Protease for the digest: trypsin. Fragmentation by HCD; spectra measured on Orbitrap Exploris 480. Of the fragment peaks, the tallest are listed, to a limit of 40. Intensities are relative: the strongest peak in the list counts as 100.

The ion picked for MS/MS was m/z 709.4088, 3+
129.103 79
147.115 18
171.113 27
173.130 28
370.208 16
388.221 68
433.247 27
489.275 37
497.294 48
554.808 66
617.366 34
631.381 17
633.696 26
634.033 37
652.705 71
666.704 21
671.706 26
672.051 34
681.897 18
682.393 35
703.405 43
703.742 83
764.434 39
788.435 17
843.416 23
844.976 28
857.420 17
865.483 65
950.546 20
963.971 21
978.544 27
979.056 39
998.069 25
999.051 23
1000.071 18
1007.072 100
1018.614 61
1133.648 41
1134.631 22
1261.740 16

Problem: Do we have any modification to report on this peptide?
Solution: No, none.

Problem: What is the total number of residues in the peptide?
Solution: Residues: 20.

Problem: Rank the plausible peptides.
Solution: LGGPLLRPVDDKTFKTPSGK
Reliability: secure, 99%

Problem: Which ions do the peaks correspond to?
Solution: 147.115 is y1, 388.221 is y4, 489.275 is y5, 617.366 is y6, 764.434 is y7, 865.483 is y8, 433.247 is y8^2, 497.294 is y9^2, 554.808 is y10^2, 788.435 is y14^2, 844.976 is y15^2, 978.544 is y18^2, 652.705 is y18^3, 1007.072 is y19^2, 171.113 is b2, 1018.614 is b10, 1133.648 is b11, 1261.740 is b12, 631.381 is b12^2, 681.897 is b13^2, 129.103 is y1-18, 370.208 is y4-18, 998.069 is y19-18^2, 703.405 is precursor-18^3, 703.742 is precursor-17^3